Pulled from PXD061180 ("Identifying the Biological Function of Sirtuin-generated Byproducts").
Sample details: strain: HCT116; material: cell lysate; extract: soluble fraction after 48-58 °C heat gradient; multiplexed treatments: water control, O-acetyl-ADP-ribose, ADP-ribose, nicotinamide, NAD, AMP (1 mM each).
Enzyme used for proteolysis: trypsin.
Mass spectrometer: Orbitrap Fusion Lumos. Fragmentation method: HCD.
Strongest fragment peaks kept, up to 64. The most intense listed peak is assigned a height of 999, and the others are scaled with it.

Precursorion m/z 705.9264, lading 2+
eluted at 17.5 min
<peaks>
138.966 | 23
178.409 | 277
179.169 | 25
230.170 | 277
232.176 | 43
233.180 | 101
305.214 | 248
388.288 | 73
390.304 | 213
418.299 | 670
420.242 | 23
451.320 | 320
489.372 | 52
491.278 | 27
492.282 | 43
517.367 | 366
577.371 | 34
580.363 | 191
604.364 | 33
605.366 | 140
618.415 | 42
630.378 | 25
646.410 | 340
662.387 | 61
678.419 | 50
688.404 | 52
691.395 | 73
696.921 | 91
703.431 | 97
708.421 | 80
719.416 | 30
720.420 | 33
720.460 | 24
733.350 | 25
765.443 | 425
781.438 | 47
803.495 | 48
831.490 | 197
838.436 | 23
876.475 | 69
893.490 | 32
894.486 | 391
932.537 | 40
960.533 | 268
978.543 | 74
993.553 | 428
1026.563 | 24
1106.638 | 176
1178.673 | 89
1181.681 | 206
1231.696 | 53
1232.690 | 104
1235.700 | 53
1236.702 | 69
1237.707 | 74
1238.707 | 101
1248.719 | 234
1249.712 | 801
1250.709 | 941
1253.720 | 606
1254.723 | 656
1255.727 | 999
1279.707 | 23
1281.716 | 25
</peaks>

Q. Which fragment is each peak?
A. 418.299 is b1 | 993.553 is y6 | 765.443 is y4 | 894.486 is y5 | 517.367 is b2 | 646.410 is b3 | 451.320 is y1 | 960.533 is b6 | 305.214 is intact tag | 390.304 is a1 | 831.490 is b5 | 580.363 is y2 | 703.431 is b4 | 696.921 is parent-H2O++ | 708.421 is y3 | 691.395 is y3-NH3 | 876.475 is y5-H2O | 489.372 is a2 | 803.495 is a5 | 618.415 is a3 | 932.537 is a6

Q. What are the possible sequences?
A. (tmtpro)-LVEGQEK(tmtpro)
ID confidence: 99%

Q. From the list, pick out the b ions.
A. b1, b2, b3, b4, b5 and b6.

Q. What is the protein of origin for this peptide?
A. Perilipin-3 (PLIN3, O60664), residues 290 to 296.

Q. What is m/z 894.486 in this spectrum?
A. The peak at m/z 894.486 is y5: the last 5 residues (EGQEK), charge 1+.